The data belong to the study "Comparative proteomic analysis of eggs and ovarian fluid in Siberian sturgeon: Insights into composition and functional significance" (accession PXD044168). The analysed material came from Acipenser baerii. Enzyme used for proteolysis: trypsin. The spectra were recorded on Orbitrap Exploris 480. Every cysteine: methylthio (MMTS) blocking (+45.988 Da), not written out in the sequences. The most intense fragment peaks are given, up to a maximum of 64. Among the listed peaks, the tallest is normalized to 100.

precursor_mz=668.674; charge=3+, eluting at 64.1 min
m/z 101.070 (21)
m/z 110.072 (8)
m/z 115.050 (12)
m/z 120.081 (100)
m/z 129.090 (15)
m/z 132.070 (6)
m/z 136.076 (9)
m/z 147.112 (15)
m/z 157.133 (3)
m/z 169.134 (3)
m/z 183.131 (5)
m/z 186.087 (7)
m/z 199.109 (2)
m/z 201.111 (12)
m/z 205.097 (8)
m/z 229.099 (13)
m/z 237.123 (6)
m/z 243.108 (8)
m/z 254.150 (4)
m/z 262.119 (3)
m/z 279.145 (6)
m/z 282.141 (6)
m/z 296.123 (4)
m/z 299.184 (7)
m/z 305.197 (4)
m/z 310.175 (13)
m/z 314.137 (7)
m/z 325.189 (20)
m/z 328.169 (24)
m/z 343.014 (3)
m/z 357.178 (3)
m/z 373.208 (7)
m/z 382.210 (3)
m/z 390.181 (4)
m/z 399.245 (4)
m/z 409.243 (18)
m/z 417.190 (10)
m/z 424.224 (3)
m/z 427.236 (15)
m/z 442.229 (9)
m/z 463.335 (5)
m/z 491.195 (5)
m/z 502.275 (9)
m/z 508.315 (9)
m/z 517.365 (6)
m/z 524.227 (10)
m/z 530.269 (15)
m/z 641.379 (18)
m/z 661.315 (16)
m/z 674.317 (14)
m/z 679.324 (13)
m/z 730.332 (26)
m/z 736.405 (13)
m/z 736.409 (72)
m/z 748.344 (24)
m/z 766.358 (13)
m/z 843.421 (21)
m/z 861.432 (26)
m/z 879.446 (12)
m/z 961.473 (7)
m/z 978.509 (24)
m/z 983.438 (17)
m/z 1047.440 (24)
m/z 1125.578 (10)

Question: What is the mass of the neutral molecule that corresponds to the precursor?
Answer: The expression (m/z − 1.00728) × 3 evaluates to 2003.000 Da.

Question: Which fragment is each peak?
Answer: Imm-Q = 101.070, Imm-H = 110.072, int(GG) = 115.050, Imm-F = 120.081, Imm-Y = 136.076, y1 = 147.112, int(GQ) = 186.087, a2 = 199.109, int(FG) = 205.097, int(PM) = 229.099, int(GGQ) = 243.108, int(FGG) = 262.119, y2 = 310.175, int(PMV) = 328.169, int(FGGQ) = 390.181, y3 = 409.243, b4-H2O = 417.190, y7-NH3^2 = 424.224, int(PMVV) = 427.236, y4 = 508.315, b5-H2O = 530.269, b6-H2O = 661.315, b13-H2O^2 = 674.317, b6 = 679.324, y6 = 736.405, b7-H2O = 748.344, b7 = 766.358, b8-H2O = 861.432, b8 = 879.446, y9-NH3 = 961.473, y9 = 978.509, y10 = 1125.578

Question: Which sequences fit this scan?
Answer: EPAHLMSIFGGQPMVVYK
Confidence: 0.99

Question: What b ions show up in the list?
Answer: b6, b7 and b8.